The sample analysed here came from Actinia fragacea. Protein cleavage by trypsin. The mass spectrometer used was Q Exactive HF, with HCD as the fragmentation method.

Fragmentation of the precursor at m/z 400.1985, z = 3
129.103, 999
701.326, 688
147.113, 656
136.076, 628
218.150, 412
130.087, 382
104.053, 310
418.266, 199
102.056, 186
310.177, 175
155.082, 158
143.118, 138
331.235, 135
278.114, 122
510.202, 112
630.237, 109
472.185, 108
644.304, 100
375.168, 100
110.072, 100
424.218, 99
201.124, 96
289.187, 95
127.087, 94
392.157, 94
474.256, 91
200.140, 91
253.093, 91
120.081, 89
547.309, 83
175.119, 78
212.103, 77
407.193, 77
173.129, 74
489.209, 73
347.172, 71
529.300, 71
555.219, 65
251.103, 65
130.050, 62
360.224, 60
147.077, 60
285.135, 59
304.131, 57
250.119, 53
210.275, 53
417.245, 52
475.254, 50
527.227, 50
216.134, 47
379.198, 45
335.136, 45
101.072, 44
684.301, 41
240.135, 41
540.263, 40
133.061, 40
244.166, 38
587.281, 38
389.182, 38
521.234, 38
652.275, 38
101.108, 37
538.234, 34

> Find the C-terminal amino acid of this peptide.
K, that is, lysine.

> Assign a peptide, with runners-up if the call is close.
MKDYNESLAK
Probability correct: 0.99
Lower-ranked matches: none found

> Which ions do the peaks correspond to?
129.10	y_1-H2O
147.11	y_1
136.08	imm(Y)
218.15	y_2
130.09	y_1-NH3
104.05	imm(M)
418.27	y_4
102.06	imm(E)
331.24	y_3
375.17	b_3
201.12	y_2-NH3
200.14	y_2-H2O
547.31	y_5
407.19	int KDY
347.17	a_3
529.30	y_5-H2O
521.23	int KDYN
652.28	b_5
101.11	imm(K)
538.23	b_4

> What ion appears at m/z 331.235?
The peak at m/z 331.235 is assigned to y_3, which represents the last 3 residues (LAK), charge 1+.

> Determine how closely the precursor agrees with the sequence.
Error +3.1 ppm vs. calculated m/z 400.1973.

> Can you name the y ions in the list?
y1, y2, y3, y4 and y5.

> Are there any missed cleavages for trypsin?
1, on the C-terminal side of K2.